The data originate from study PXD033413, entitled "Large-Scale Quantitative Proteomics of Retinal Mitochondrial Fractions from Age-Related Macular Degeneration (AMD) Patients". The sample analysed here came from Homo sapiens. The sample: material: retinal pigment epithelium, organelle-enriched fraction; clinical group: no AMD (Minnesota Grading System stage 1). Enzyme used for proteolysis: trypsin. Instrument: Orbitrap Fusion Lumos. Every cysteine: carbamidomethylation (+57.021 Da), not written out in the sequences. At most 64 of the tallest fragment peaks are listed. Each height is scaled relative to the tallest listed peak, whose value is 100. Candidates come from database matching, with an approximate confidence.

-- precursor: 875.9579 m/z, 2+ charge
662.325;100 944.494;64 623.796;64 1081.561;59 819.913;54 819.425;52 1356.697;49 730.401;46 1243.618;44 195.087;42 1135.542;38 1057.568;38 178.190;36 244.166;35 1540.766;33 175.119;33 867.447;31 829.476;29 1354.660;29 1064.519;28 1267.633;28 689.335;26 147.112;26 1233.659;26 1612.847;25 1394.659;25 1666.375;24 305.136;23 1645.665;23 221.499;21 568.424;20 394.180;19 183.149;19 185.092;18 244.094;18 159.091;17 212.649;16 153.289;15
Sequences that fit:
* IPSVSWHDVGGLQEVK (99%)
Mods: none
Molecular formula: C79H123N21O24
Calculated mass: 1749.9050 Da
Precursor error: -2.1 ppm
Share of listed intensity explained: 39%
Bonds covered: 10 of 15
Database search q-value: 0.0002
Protein: Peroxisomal ATPase PEX6 (PEX6, Q13608)
Residues: 699-714
Organism: Homo sapiens
Measured neutral mass: 1749.901 Da
Order not fixed by the main ion series: S3-V4, L12-V15
Peak annotations: y1 = 147.112, imm(W) = 159.091, a2 = 183.149, y7 = 730.401, y15²⁺ = 819.425, y8 = 829.476, p-NH3²⁺ = 867.447, y9 = 944.494, y10-NH3 = 1064.519, y10 = 1081.561, b11 = 1135.542, y11 = 1267.633, y12 = 1354.660, y14 = 1540.766